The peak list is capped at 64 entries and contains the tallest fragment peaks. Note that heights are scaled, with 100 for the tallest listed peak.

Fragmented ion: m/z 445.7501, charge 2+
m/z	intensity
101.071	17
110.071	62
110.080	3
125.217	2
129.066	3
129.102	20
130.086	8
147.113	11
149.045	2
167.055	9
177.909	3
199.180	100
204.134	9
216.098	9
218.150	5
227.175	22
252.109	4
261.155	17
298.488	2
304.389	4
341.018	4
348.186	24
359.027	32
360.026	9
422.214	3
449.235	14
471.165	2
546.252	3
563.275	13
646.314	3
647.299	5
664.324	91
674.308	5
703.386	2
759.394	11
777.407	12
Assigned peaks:
  129.10 y1-H2O
  130.09 y1-NH3
  147.11 y1
  199.18 a2
  204.13 y2
  216.10 TN internal
  227.18 b2
  261.16 y3
  348.19 y4
  449.24 y5
  546.25 y6-NH3
  563.28 y6
  646.31 y7-H2O
  647.30 y7-NH3
  664.32 y7
  759.39 y8-H2O
  777.41 y8
Ranking:
1. LLTNTSGGK - confident, 99%
Modifications: none | Molecular formula: C37H67N11O14 | Calculated monoisotopic mass: 889.4869 Da | Share of listed intensity explained: 68% | Bonds covered: 8 of 8 | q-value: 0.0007 | Neutral mass: 889.486 Da | Order not fixed by the main ion series: none

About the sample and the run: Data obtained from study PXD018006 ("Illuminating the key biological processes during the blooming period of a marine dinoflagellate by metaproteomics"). The origin of the sample is Prorocentrum donghaiense. Sample details: material: cells (field phytoplankton); setting: coastal sea, dinoflagellate bloom area; extract: tryptic peptides, high-pH reversed-phase fraction. The sample was digested using trypsin. Acquired on Q Exactive HF with HCD.